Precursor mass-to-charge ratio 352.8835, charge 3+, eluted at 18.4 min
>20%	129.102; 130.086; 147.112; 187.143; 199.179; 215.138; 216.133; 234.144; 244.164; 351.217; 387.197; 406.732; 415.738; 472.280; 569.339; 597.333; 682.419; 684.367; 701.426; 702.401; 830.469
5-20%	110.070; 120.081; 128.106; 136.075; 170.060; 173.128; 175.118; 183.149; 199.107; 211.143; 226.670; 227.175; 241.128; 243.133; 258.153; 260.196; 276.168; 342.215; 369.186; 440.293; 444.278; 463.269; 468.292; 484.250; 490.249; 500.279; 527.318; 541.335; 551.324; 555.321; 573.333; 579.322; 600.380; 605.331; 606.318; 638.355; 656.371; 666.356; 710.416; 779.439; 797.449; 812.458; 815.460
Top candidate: IIETRPISK
Match confidence: almost certain, 99%
Alternatives: n/a
PTMs: none | Intensity explained: 69% | Bonds covered: 8 of 8 | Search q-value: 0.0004 | Precursor neutral mass: 1055.629 Da
Peaks accounted for: y1-H2O (129.102); y1-NH3 (130.086); y1 (147.112); internal PI-CO (183.149); a2 (199.179); internal PI (211.143); internal IE-CO (215.138); y2-H2O (216.133); b2 (227.175); y2 (234.144); internal IE (243.133); internal TR (258.153); y6-H2O++ (342.215); y6++ (351.217); internal ETR-H2O (369.186); internal ETR (387.197); y7-H2O++ (406.732); y7++ (415.738); y4 (444.278); internal TRPI (468.292); y8++ (472.280); internal ETRP (484.250); internal IETR (500.279); y5 (600.380); a6 (682.419); y6 (701.426); b6 (710.416); y7-H2O (812.458); y7 (830.469)

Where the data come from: Cleavage enzyme: trypsin. Data were collected with HCD fragmentation on Orbitrap Exploris 480.